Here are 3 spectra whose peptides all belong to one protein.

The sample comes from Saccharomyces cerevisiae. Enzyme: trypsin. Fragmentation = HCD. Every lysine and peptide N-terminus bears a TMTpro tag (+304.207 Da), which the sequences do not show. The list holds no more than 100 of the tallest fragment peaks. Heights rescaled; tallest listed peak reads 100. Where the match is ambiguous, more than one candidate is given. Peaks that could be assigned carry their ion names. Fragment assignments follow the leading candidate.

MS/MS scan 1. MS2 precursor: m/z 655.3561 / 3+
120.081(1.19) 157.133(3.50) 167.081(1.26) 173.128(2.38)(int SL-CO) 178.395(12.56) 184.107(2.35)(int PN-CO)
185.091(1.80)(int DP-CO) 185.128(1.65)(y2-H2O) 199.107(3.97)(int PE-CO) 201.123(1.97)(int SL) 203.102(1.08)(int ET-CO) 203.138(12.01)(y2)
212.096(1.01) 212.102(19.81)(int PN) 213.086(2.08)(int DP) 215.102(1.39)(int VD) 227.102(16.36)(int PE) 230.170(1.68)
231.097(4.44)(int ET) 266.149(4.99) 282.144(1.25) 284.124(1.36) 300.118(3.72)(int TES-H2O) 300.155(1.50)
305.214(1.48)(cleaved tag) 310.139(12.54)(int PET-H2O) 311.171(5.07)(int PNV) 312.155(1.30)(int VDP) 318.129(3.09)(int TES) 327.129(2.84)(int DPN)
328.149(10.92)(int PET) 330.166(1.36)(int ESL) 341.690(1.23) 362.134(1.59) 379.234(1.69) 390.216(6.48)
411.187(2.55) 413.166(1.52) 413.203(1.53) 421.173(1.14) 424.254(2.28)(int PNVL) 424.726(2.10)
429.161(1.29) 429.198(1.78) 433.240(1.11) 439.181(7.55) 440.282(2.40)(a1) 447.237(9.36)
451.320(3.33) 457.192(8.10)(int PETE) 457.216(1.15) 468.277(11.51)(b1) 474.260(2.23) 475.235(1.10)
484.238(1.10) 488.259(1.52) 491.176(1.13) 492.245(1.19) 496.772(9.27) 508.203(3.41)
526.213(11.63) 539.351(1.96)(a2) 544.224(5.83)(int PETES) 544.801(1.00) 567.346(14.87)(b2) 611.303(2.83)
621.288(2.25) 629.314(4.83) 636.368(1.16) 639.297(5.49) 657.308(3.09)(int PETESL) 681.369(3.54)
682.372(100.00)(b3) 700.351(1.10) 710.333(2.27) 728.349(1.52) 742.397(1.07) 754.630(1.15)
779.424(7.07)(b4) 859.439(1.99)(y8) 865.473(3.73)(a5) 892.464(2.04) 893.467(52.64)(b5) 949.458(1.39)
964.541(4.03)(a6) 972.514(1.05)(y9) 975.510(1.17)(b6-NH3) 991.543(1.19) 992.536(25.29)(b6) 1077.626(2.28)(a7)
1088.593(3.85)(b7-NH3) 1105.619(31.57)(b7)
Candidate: YVDPNVLPETESLAL
Chance of being right: 0.99

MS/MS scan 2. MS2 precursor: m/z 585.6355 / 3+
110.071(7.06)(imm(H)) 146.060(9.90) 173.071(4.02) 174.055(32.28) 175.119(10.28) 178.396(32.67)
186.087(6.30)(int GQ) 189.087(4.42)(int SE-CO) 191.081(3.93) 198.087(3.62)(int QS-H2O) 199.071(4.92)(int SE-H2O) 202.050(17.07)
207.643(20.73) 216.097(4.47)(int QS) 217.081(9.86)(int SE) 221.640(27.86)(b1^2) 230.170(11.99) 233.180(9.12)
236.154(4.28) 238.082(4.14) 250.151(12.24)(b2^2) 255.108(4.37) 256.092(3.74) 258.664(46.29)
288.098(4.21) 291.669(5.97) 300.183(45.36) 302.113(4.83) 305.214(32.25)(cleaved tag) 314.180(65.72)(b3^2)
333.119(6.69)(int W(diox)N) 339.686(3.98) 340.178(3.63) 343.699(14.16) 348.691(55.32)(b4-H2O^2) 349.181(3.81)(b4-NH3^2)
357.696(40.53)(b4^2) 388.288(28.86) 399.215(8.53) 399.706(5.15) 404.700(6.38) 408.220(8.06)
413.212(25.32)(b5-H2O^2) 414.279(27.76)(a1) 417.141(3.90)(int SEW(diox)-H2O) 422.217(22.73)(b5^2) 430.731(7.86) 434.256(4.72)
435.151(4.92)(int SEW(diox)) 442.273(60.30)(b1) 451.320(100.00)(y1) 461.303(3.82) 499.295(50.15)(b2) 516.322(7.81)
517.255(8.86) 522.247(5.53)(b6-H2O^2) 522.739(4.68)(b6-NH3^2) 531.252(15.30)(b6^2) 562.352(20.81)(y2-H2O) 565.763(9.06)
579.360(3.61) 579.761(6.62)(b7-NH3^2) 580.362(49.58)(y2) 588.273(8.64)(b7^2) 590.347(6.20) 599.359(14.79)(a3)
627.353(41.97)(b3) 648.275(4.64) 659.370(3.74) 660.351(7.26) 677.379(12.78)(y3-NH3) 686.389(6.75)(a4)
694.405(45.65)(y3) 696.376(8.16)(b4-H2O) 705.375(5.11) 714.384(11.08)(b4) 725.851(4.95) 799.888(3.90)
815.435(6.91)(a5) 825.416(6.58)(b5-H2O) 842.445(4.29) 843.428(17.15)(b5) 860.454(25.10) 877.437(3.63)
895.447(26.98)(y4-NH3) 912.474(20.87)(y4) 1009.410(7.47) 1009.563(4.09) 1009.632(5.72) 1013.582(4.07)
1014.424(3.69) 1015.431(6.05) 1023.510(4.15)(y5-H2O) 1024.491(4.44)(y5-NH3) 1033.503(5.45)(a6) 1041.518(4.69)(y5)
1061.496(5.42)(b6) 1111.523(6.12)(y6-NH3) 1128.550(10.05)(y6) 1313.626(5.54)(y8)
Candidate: HGQSEW(diox)NEK
Chance of being right: 0.90

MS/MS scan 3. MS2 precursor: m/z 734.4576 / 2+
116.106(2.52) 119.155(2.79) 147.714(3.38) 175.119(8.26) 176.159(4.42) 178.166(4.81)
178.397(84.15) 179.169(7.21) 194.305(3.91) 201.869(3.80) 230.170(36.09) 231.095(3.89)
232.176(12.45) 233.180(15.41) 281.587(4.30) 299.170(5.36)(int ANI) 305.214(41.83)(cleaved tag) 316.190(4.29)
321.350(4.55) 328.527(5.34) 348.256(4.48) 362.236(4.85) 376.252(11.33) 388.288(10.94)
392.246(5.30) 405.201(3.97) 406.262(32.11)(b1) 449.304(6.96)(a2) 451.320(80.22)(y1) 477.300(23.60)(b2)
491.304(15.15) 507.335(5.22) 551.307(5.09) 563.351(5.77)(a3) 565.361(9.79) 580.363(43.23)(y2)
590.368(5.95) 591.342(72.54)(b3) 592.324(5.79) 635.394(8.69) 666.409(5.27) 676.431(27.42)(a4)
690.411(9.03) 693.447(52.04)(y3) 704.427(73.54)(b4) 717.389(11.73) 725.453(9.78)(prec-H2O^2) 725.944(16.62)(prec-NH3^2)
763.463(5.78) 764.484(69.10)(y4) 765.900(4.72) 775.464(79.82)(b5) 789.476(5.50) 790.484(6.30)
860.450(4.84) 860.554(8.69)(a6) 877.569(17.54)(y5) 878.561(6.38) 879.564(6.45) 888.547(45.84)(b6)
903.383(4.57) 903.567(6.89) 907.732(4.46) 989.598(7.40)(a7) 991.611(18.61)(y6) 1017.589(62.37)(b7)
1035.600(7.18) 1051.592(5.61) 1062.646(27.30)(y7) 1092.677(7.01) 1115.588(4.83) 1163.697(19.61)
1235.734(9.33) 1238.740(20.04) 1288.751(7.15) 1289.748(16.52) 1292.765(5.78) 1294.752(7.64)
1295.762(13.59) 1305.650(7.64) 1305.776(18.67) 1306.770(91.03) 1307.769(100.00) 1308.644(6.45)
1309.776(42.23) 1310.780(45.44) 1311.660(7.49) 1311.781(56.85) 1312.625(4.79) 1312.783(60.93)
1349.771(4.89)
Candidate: TANIALEK
Chance of being right: 0.99

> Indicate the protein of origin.
Phosphoglycerate mutase 1 (GPM1, P00950).

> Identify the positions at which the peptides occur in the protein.
HGQSEWNEK (9-17), TANIALEK (64-71), YVDPNVLPETESLAL (140-154).

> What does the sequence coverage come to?
The sequence coverage is 32 of 247 residues, equal to 13%.